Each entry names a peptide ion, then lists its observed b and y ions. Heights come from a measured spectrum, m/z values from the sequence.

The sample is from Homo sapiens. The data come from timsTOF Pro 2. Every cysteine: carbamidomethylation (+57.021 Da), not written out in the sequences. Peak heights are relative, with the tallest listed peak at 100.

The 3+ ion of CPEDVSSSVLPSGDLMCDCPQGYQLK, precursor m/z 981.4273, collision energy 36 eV
[
(260.197,79.5) y2
(387.133,62.5) b3
(388.255,88.4) y3
(417.229,50.0) y7^2+
(497.245,78.5) y8^2+
(502.160,20.5) b4
(551.319,24.1) y4
(601.229,40.2) b5
(608.340,86.6) y5
(634.774,94.6) y10^2+
(688.261,8.9) b6
(700.294,67.8) y11^2+
(775.293,47.3) b7
(833.452,58.1) y7
(842.860,100.0) y14^2+
(862.325,52.7) b8
(934.902,87.5) y16^2+
(961.393,57.1) b9
(991.444,51.8) y17^2+
(993.482,37.5) y8
(1074.477,83.9) b10
(1108.509,47.3) y9
(1128.011,48.2) y20^2+
(1258.562,17.0) b12
(1268.540,21.4) y10
(1399.580,57.1) y11
(1430.610,24.1) b14
(1543.694,66.1) b15
]

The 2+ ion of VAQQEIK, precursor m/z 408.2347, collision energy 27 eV
[
(260.197,47.2) y2
(389.239,54.0) y3
(517.298,43.2) y4
(556.273,23.3) b5
(645.357,44.3) y5
(716.394,100.0) y6
]

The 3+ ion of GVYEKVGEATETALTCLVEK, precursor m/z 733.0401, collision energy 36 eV
[
(276.155,46.9) y2
(431.739,69.2) y7^2+
(449.203,54.6) b4
(488.308,16.1) y4
(517.761,86.9) b10^2+
(517.781,83.8) y9^2+
(577.298,46.9) b5
(632.806,54.6) b12^2+
(648.339,20.0) y5
(668.325,53.9) b13^2+
(676.366,53.1) b6
(749.386,80.0) y6
(862.430,17.7) b8
(862.470,78.5) y7
(933.468,56.9) b9
(933.507,42.3) y8
(1021.012,100.0) y18^2+
(1034.515,23.8) b10
(1034.555,36.2) y9
(1163.558,87.7) b11
(1163.598,49.2) y10
]

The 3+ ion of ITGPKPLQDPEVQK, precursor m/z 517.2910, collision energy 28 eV
[
(275.171,53.4) y2
(374.240,35.4) y3
(497.308,21.9) b5
(503.282,49.4) y4
(524.295,23.0) b10^2+
(591.330,30.3) y10^2+
(600.335,38.2) y5
(639.856,52.8) y11^2+
(668.367,90.4) y12^2+
(702.380,34.3) b13^2+
(707.445,50.6) b7
(715.362,29.8) y6
(718.891,100.0) y13^2+
(835.504,50.0) b8
(843.421,10.1) y7
(1053.557,47.2) y9
(1181.652,28.1) y10
]

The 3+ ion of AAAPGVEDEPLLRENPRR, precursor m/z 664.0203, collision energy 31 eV
[
(214.119,15.3) b3
(271.662,7.8) y4^2+
(311.171,7.8) b4
(368.193,6.7) b5
(428.273,11.0) y3
(467.261,7.9) b6
(542.316,8.7) y4
(575.844,22.0) y9^2+
(596.304,7.4) b7
(640.365,40.4) y10^2+
(671.358,5.8) y5
(697.879,33.1) y11^2+
(711.331,7.1) b8
(762.400,96.8) y12^2+
(811.934,24.0) y13^2+
(827.459,10.6) y6
(840.373,14.2) b9
(840.445,92.4) y14^2+
(888.971,100.0) y15^2+
(908.471,7.0) b17^2+
(924.490,27.9) y16^2+
(960.008,10.1) y17^2+
(1448.738,1.6) b14
]